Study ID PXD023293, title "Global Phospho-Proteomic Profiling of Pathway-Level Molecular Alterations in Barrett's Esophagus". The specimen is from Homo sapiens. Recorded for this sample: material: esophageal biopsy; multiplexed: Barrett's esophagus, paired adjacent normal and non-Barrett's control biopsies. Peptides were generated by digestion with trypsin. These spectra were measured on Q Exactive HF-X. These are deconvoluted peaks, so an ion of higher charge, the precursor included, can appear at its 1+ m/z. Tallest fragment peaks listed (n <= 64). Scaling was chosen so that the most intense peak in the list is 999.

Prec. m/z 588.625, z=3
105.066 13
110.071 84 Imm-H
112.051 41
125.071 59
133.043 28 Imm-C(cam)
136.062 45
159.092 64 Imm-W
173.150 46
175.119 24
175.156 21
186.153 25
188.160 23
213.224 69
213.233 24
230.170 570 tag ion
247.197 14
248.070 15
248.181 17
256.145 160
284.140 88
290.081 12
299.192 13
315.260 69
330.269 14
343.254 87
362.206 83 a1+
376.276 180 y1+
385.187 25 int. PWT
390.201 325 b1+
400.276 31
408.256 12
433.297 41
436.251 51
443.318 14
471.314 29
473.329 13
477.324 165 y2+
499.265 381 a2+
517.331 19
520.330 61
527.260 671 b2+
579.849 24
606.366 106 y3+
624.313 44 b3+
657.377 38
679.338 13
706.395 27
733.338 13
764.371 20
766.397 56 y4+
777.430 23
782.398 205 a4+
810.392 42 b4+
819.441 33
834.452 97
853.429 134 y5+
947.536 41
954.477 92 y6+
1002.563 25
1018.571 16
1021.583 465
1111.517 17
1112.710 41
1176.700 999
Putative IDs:
1. [+229.1629]-C[+57.0215]HPWTSC[+57.0215]ETK[+229.1629] (almost certain, 99%)
PTMs: a TMT 6/10/11-plex tag on the N-terminus, carbamidomethylation on C1, carbamidomethylation on C7 and a TMT 6/10/11-plex tag on K10; Formula: C70[13C]8H120N18[15N]2O22S2; Intensity explained: 52%; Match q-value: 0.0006; Organism: Homo sapiens; Precursor neutral mass: 1762.853 Da